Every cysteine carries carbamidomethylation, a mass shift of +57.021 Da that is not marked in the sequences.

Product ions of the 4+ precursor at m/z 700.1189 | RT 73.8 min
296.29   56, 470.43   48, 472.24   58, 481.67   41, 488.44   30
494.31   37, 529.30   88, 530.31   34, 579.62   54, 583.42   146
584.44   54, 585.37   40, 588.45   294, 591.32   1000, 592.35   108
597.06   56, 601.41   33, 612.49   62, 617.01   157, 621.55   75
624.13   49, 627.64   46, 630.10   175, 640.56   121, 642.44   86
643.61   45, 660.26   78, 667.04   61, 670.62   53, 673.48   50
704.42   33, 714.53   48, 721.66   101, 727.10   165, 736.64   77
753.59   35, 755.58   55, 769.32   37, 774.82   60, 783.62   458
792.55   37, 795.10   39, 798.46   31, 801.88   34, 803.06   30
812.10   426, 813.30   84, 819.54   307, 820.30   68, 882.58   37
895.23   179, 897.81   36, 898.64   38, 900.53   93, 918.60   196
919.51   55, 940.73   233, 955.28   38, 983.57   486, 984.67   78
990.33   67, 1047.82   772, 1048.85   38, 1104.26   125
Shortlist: {"DALREVEGLKDLLLGPCVDLPMTSR": "99%"}
Calculated monoisotopic mass: 2796.4514 Da
Explained intensity: 68%
From protein: Rho guanine nucleotide exchange factor 2 (Arhgef2, Q60875)
Neutral mass: 2796.446 Da
Order not fixed by the main ion series: A2-L9, K10-L12, P16-C17, M22-R25
Marked peaks: y4 = 494.31; y10 2+ = 588.45; y5 = 591.32; y5 13C = 592.35; y11 2+ = 617.01; b12 2+ = 670.62; y12 2+ = 673.48; y6 = 704.42; b13 2+ = 727.10; b14 2+ = 783.62; b15 2+ = 812.10; y7 = 819.54; y24 3+ = 895.23; y8-H2O = 900.53; y8 = 918.60; y8 13C = 919.51; b17 2+ = 940.73; b9 = 983.57; b9 13C = 984.67; b19 2+ = 1047.82; b20 2+ = 1104.26

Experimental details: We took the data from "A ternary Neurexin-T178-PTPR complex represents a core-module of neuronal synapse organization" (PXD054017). The study's record names Mus musculus and Rattus norvegicus. Proteins were proteolysed with trypsin. The fragmentation method was CID. Fragment tolerance: 0.5 m/z.